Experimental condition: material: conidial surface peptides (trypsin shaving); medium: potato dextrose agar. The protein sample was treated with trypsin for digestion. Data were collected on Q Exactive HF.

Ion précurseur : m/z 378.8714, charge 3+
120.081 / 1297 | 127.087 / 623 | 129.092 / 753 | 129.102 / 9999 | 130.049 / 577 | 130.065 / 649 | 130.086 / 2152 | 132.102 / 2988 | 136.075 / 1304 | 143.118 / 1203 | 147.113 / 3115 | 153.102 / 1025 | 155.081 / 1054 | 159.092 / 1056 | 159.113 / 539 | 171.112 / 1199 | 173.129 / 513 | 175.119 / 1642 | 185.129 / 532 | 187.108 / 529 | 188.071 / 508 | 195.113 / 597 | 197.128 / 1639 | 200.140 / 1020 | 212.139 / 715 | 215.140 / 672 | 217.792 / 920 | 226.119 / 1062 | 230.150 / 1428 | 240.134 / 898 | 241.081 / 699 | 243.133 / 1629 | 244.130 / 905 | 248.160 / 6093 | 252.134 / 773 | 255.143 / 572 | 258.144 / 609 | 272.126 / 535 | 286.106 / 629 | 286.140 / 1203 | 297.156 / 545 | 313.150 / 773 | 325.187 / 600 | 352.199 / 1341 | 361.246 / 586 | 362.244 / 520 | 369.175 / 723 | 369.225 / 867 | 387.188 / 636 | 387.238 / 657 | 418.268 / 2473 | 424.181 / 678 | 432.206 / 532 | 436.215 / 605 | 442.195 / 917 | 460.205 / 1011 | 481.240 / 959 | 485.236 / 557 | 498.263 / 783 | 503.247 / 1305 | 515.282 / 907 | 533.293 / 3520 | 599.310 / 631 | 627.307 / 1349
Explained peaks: y1 = 147.113, y2 = 248.160, y3 = 361.246, y4 = 418.268, y5 = 533.293, b2 = 200.140, b5 = 503.247, y1-H2O = 129.102, y1-NH3 = 130.086, y2-H2O = 230.150, y5-H2O = 515.282, y5-H2O²⁺ = 258.144, b3-H2O = 297.156, b5-H2O = 485.236, VDG internal = 272.126, DGL internal = 286.140, DGLT internal = 387.188, KDTS internal = 432.206
Proposed peptide: AKDTSVDGLTK
Assignment confidence: confident, 99%
Precursor error: -0.4 ppm
Bond coverage: 7 of 10
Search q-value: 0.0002